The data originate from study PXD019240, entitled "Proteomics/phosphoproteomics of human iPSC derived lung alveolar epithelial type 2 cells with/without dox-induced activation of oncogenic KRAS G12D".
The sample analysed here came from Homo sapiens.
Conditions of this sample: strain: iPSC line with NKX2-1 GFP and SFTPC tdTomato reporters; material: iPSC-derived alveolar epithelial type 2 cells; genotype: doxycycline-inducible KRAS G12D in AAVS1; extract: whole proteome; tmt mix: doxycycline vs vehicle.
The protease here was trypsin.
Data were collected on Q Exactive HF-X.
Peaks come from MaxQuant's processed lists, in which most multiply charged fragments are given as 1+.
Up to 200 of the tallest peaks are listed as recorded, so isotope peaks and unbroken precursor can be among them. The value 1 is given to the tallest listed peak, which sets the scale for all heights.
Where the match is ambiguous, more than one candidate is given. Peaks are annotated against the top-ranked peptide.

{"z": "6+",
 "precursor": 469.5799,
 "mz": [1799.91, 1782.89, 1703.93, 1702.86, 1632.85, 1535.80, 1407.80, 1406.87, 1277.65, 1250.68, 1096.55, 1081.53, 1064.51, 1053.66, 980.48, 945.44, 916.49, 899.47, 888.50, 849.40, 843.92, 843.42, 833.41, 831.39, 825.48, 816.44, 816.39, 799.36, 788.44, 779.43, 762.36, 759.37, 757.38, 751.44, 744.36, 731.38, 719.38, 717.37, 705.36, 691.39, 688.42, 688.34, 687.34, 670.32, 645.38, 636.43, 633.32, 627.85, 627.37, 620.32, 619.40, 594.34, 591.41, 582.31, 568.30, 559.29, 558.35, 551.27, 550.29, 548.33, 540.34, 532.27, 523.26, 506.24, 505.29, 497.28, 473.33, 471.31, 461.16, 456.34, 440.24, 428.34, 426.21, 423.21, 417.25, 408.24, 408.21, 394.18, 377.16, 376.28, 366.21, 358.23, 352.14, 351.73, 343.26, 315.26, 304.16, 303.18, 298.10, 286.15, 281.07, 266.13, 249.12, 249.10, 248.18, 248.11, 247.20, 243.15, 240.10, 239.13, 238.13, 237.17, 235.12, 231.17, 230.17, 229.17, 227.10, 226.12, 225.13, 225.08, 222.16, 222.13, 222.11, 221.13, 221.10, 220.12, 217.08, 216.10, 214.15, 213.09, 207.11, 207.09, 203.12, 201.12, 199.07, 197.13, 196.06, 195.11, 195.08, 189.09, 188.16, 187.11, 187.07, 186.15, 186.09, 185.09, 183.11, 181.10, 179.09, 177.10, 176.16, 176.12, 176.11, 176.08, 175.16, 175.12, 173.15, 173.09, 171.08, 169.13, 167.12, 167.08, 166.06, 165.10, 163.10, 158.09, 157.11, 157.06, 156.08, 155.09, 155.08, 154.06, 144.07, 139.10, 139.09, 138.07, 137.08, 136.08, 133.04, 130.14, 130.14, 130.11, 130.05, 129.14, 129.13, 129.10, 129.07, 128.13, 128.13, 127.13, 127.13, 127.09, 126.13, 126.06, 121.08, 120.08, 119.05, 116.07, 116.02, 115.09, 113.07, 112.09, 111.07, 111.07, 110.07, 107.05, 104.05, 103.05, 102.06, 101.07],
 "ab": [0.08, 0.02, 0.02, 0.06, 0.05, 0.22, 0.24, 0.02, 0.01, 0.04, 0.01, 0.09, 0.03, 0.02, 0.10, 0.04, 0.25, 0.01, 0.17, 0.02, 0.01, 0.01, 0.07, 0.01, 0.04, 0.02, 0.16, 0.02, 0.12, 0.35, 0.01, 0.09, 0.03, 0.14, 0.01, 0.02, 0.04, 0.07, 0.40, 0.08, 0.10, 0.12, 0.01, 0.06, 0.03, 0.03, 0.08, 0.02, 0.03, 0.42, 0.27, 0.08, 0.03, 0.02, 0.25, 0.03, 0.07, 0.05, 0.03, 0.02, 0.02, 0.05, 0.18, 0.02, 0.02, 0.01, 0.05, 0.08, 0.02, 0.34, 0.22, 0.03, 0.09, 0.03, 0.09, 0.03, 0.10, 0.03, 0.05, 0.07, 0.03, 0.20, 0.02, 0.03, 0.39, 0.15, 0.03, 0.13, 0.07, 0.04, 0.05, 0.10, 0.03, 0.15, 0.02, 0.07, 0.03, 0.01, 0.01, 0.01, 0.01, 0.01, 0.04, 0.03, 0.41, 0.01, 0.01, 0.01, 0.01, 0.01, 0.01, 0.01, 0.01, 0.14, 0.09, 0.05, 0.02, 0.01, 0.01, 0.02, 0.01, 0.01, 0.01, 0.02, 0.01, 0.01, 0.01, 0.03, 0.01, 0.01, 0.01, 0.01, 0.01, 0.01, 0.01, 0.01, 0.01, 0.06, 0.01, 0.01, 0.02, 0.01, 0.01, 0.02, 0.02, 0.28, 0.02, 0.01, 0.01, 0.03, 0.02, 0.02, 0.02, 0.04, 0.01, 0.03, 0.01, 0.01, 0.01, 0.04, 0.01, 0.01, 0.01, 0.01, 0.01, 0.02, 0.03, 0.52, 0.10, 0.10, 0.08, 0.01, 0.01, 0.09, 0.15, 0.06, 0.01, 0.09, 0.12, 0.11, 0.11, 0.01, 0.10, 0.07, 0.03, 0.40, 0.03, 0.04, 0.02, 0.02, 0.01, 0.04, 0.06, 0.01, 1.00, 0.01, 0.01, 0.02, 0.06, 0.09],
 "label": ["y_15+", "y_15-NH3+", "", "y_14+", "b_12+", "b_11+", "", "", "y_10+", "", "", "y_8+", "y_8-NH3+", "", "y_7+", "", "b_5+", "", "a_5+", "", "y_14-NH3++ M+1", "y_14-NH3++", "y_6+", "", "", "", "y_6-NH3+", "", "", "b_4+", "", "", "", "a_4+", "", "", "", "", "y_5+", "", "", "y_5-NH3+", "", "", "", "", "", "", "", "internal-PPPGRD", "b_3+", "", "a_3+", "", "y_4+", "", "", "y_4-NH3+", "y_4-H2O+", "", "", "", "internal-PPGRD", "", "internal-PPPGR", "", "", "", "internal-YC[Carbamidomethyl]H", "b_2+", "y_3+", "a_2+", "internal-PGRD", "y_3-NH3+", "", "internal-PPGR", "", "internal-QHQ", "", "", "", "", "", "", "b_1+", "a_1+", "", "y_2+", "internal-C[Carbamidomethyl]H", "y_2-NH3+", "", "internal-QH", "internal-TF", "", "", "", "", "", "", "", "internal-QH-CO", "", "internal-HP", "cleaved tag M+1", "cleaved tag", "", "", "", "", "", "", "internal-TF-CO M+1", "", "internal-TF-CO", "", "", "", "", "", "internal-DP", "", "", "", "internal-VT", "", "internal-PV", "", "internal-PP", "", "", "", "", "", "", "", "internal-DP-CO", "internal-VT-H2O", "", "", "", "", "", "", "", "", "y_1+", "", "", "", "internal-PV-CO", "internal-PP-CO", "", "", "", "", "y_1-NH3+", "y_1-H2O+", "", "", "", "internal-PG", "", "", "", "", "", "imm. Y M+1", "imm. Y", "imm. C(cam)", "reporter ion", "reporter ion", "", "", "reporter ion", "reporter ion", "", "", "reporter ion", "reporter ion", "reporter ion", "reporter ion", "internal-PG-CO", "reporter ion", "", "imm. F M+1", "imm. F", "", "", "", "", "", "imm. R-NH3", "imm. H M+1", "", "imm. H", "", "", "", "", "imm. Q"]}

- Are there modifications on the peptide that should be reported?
  Modified: yes (a TMT 6/10/11-plex tag on the N-terminus and carbamidomethylation on C4).

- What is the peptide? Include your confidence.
  [TMT6plex]-LLYC[Carbamidomethyl]HPPPGRDPVTFQHQHQR
ID confidence: high

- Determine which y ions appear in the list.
  y1, y2, y3, y4, y5, y6, y7, y8, y10, y14 and y15.